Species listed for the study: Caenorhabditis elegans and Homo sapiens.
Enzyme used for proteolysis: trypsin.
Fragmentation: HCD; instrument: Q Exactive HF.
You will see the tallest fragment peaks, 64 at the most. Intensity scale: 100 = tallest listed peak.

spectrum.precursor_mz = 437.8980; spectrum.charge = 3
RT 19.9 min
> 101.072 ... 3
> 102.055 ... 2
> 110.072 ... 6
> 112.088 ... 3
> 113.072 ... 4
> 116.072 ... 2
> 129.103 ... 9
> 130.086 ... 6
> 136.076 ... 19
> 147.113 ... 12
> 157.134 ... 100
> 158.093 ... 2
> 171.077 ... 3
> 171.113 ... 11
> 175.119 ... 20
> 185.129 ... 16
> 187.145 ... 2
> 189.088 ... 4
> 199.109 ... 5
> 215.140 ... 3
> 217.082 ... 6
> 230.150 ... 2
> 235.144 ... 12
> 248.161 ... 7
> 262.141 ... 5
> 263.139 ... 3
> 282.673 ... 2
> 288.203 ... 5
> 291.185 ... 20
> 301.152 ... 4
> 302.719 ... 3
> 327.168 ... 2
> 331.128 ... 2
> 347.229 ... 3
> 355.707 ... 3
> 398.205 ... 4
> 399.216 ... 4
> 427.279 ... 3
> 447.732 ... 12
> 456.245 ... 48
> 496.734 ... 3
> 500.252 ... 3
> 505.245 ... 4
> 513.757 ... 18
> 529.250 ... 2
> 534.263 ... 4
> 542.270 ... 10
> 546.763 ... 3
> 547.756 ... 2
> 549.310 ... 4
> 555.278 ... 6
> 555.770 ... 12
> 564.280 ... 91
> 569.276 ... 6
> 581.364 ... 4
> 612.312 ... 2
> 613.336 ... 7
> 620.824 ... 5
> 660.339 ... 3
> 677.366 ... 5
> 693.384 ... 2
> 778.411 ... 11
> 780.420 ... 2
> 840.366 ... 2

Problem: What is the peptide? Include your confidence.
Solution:
#1 AITDNSEHRIR	confident

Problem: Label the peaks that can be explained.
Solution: 102.055 -> imm(E), 110.072 -> imm(H), 112.088 -> imm(R-NH3), 157.134 -> a2, 158.093 -> y1-NH3, 175.119 -> y1, 185.129 -> b2, 187.145 -> IT-CO internal, 189.088 -> TD-CO internal, 215.140 -> IT internal, 217.082 -> TD internal, 282.673 -> y4-NH3++, 288.203 -> y2, 291.185 -> y4++, 355.707 -> y5++, 427.279 -> y3-NH3, 447.732 -> y7-NH3++, 456.245 -> y7++, 505.245 -> y8-NH3++, 513.757 -> y8++, 555.278 -> y9-H2O++, 555.770 -> y9-NH3++, 564.280 -> y9++, 581.364 -> y4, 612.312 -> y10-NH3++, 620.824 -> y10++, 693.384 -> y5-NH3